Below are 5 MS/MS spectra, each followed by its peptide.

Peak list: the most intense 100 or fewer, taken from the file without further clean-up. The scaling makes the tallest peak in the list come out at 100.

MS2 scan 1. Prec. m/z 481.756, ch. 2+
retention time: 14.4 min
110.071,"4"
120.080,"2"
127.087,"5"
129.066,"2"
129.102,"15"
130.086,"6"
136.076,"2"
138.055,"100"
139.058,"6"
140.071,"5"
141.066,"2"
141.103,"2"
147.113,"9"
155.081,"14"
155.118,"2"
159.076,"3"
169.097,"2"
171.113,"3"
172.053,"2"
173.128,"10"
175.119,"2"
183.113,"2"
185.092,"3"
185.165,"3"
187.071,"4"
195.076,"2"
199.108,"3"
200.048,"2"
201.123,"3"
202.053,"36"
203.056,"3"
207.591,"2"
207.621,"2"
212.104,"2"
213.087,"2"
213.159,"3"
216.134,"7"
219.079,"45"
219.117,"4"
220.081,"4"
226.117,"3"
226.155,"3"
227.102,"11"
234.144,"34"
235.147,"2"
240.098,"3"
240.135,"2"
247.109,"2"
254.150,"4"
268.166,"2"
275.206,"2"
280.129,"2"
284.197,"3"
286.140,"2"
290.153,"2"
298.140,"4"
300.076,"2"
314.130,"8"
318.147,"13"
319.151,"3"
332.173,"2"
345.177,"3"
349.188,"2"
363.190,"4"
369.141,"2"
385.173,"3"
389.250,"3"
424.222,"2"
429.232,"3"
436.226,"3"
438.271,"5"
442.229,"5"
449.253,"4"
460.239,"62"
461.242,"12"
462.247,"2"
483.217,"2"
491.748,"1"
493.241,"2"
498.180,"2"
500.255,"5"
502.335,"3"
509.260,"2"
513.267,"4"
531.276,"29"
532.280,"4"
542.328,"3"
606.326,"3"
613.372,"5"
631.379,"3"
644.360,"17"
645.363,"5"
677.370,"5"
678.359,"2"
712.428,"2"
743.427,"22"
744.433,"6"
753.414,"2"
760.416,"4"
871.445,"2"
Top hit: AM(ox)VIAPESK isolated at M+1
Probability correct: 99%
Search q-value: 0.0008
Fragment matches:
* 129.10 = y1-H2O
* 130.09 = y1-NH3
* 147.11 = y1
* 155.08 = b2-CH4SO
* 216.13 = y2-H2O
* 219.08 = b2
* 220.08 = b2 iso1
* 234.14 = y2
* 235.15 = y2 iso1
* 254.15 = b3-CH4SO
* 280.13 = int. APE-H2O
* 284.20 = int. VIA
* 290.15 = a3
* 298.14 = int. APE
* 318.15 = b3
* 319.15 = b3 iso1
* 345.18 = y3-H2O
* 363.19 = y3
* 385.17 = int. APES
* 438.27 = b5-CH4SO
* 442.23 = y4-H2O
* 449.25 = p-CH4SO^2
* 460.24 = y4
* 461.24 = y4 iso1
* 462.25 = y4 iso2
* 513.27 = y5-H2O
* 531.28 = y5
* 532.28 = y5 iso1
* 644.36 = y6
* 645.36 = y6 iso1
* 743.43 = y7
* 744.43 = y7 iso1

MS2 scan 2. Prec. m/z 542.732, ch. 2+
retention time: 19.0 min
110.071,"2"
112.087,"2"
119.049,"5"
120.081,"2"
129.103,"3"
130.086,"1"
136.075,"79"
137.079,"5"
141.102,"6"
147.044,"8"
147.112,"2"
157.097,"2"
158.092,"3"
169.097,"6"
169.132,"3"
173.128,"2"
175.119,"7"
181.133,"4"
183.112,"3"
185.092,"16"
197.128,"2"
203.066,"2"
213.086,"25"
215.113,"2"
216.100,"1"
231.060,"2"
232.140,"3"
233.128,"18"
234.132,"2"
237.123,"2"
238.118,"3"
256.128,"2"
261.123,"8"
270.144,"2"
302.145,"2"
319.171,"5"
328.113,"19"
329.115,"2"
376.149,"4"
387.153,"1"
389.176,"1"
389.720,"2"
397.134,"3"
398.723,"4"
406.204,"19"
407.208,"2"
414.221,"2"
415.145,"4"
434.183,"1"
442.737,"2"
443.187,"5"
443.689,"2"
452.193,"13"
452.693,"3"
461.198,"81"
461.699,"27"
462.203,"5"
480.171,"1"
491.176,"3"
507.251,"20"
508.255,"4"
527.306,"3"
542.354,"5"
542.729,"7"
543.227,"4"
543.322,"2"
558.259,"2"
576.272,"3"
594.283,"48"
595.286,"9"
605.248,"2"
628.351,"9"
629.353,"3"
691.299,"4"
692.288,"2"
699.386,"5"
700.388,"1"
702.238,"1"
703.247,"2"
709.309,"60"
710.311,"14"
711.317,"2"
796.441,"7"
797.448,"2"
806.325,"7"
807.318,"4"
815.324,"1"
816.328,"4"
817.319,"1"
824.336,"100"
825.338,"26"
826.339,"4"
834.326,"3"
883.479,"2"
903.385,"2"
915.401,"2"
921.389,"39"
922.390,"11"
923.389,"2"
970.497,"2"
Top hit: YPDDSTSSGR
Probability correct: 99%
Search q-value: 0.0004
Fragment matches:
* 112.09 = imm R-NH3
* 136.08 = imm Y
* 137.08 = imm Y iso1
* 158.09 = y1-NH3
* 175.12 = y1
* 185.09 = int. PD-CO
* 203.07 = int. DS
* 213.09 = int. PD
* 215.11 = y2-NH3
* 231.06 = int. DD
* 232.14 = y2
* 233.13 = a2
* 234.13 = a2 iso1
* 261.12 = b2
* 302.15 = y3-NH3
* 319.17 = y3
* 328.11 = int. PDD
* 329.12 = int. PDD iso1
* 376.15 = b3
* 389.18 = y4-NH3
* 406.20 = y4
* 407.21 = y4 iso1
* 415.15 = int. PDDS
* 452.19 = y9-H2O^2
* 452.69 = y9-H2O^2 iso1
* 461.20 = y9^2
* 461.70 = y9^2 iso1
* 462.20 = y9^2 iso2
* 491.18 = b4
* 507.25 = y5
* 508.26 = y5 iso1
* 542.73 = p^2
* 543.23 = p^2 iso1
* 576.27 = y6-H2O
* 594.28 = y6
* 595.29 = y6 iso1
* 691.30 = y7-H2O
* 692.29 = y7-NH3
* 709.31 = y7
* 710.31 = y7 iso1
* 711.32 = y7 iso2
* 806.33 = y8-H2O
* 824.34 = y8
* 825.34 = y8 iso1
* 826.34 = y8 iso2
* 903.39 = y9-H2O
* 921.39 = y9
* 922.39 = y9 iso1
* 923.39 = y9 iso2

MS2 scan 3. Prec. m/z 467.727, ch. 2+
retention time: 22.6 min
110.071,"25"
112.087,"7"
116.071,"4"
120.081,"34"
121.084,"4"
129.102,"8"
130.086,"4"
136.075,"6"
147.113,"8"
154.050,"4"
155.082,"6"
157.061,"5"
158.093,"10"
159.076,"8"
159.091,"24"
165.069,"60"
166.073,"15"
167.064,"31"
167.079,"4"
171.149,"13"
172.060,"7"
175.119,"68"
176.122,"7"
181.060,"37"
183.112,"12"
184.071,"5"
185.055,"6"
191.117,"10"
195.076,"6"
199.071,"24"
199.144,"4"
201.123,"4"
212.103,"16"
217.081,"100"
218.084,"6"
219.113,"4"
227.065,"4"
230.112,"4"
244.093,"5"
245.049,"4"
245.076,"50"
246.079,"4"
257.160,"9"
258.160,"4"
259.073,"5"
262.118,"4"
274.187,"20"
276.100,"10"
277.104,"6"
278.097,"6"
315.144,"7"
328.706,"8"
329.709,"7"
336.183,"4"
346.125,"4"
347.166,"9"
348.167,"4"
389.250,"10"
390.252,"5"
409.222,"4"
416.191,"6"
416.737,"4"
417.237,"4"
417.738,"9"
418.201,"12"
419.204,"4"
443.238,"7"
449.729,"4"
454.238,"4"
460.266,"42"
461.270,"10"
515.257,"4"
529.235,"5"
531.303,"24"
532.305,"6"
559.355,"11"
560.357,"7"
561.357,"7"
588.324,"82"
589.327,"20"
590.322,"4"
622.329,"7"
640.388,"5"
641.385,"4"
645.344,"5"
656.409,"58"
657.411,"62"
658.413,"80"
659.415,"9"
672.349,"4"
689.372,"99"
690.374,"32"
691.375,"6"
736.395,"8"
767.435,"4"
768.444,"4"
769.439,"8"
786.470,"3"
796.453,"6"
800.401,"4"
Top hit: DETGAWVR isolated at M+1
Probability correct: 99%
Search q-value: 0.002
Fragment matches:
* 112.09 = imm R-NH3
* 158.09 = y1-NH3
* 159.08 = int. TG
* 159.09 = imm W
* 175.12 = y1
* 176.12 = y1 iso1
* 212.10 = int. TGA-H2O
* 217.08 = a2
* 218.08 = a2 iso1
* 227.07 = b2-H2O
* 230.11 = int. TGA
* 245.08 = b2
* 246.08 = b2 iso1
* 257.16 = y2-NH3
* 274.19 = y2
* 315.14 = int. GAW
* 336.18 = y6-H2O^2
* 346.13 = b3
* 416.19 = int. TGAW
* 443.24 = y3-NH3
* 460.27 = y3
* 461.27 = y3 iso1
* 531.30 = y4
* 532.31 = y4 iso1
* 588.32 = y5
* 589.33 = y5 iso1
* 672.35 = y6-NH3
* 689.37 = y6
* 690.37 = y6 iso1
* 691.38 = y6 iso2
* 800.40 = y7-H2O

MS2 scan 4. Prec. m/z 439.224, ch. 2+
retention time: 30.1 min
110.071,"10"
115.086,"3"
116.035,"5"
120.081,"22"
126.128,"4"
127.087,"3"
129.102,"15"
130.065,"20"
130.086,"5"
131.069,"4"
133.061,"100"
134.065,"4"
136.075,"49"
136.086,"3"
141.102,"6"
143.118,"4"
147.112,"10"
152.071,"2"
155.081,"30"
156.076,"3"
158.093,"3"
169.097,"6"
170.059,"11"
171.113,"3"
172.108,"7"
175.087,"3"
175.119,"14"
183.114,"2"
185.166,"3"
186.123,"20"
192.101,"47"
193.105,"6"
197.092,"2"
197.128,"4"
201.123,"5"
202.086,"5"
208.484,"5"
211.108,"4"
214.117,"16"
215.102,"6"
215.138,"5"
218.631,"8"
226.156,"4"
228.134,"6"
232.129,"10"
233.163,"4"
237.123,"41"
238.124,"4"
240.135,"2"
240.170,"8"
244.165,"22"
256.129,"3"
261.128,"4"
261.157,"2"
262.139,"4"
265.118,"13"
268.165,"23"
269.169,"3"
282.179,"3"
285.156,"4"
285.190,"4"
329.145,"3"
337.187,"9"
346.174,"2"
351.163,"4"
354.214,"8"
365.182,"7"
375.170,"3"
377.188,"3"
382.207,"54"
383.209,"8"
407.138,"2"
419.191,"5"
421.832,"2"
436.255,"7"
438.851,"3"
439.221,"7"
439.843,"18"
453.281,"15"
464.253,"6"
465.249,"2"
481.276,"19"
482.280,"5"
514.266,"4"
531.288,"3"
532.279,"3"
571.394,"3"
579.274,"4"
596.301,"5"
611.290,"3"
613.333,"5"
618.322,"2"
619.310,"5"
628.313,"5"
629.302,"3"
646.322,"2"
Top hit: YTPGLNVN
Probability correct: 98%
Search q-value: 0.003
Fragment matches:
* 116.04 = y1-NH3
* 133.06 = y1
* 134.07 = y1 iso1
* 136.08 = imm Y
* 214.12 = y2-H2O
* 215.10 = y2-NH3
* 232.13 = y2
* 237.12 = a2
* 238.12 = a2 iso1
* 256.13 = int. TPG
* 265.12 = b2
* 268.17 = int. PGL
* 269.17 = int. PGL iso1
* 285.16 = int. GLN
* 329.15 = y3-NH3
* 346.17 = y3
* 382.21 = int. PGLN
* 383.21 = int. PGLN iso1
* 419.19 = b4
* 481.28 = int. PGLNV
* 482.28 = int. PGLNV iso1
* 514.27 = b5-H2O
* 532.28 = b5
* 596.30 = y6-NH3
* 613.33 = y6
* 618.32 = a6
* 628.31 = b6-H2O
* 629.30 = b6-NH3
* 646.32 = b6

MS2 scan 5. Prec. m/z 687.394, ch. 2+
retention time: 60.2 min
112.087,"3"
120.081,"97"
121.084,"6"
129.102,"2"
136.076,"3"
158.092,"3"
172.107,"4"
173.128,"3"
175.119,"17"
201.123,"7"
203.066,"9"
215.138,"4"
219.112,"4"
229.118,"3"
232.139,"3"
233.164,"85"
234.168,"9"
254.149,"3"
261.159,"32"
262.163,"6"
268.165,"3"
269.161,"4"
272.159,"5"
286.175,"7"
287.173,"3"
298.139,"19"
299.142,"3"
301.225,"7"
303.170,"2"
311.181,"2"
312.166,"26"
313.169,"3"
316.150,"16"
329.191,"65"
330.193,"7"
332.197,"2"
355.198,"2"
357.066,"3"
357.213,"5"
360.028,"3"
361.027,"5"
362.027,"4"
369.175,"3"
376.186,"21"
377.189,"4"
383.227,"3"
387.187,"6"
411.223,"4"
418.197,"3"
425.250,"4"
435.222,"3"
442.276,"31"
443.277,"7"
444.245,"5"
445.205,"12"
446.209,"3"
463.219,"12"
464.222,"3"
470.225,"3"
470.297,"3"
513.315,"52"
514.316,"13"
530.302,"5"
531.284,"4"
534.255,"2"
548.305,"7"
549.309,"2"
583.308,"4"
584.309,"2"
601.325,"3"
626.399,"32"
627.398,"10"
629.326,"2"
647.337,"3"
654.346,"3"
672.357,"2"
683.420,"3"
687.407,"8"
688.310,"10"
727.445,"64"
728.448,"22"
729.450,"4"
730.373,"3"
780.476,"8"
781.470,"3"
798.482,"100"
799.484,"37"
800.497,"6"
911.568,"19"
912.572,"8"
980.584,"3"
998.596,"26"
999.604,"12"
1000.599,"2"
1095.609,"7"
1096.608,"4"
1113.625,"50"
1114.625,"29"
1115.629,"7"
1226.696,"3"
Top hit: FLDSLATLALPGR
Probability correct: 99%
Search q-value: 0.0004
Fragment matches:
* 112.09 = imm R-NH3
* 120.08 = imm F
* 121.08 = imm F iso1
* 158.09 = y1-NH3
* 173.13 = int. SL-CO
* 175.12 = y1
* 201.12 = int. SL
* 203.07 = int. DS
* 215.14 = int. TL
* 229.12 = int. LD
* 232.14 = y2
* 233.16 = a2
* 234.17 = a2 iso1
* 254.15 = int. SLA-H2O
* 261.16 = b2
* 262.16 = b2 iso1
* 268.17 = int. LPG
* 272.16 = int. SLA
* 286.18 = int. LAT
* 298.14 = int. LDS-H2O
* 299.14 = int. LDS-H2O iso1
* 311.18 = y3-H2O
* 312.17 = y3-NH3
* 313.17 = y3-NH3 iso1
* 316.15 = int. LDS
* 329.19 = y3
* 330.19 = y3 iso1
* 357.21 = int. ATLA
* 376.19 = b3
* 377.19 = b3 iso1
* 387.19 = int. DSLA
* 425.25 = y4-NH3
* 435.22 = a4
* 442.28 = y4
* 443.28 = y4 iso1
* 445.21 = b4-H2O
* 446.21 = b4-H2O iso1
* 463.22 = b4
* 464.22 = b4 iso1
* 513.32 = y5
* 514.32 = y5 iso1
* 548.31 = y11-H2O^2
* 626.40 = y6
* 627.40 = y6 iso1
* 629.33 = b6-H2O
* 647.34 = b6
* 727.45 = y7
* 728.45 = y7 iso1
* 729.45 = y7 iso2
* 730.37 = b7-H2O
* 780.48 = y8-H2O
* 798.48 = y8
* 799.48 = y8 iso1
* 911.57 = y9
* 912.57 = y9 iso1
* 980.58 = y10-H2O
* 998.60 = y10
* 999.60 = y10 iso1
* 1000.60 = y10 iso2
* 1095.61 = y11-H2O
* 1096.61 = y11-H2O iso1
* 1113.63 = y11
* 1114.63 = y11 iso1
* 1115.63 = y11 iso2

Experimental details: The proteins were cleaved with trypsin. Acquisition: HCD on Q Exactive.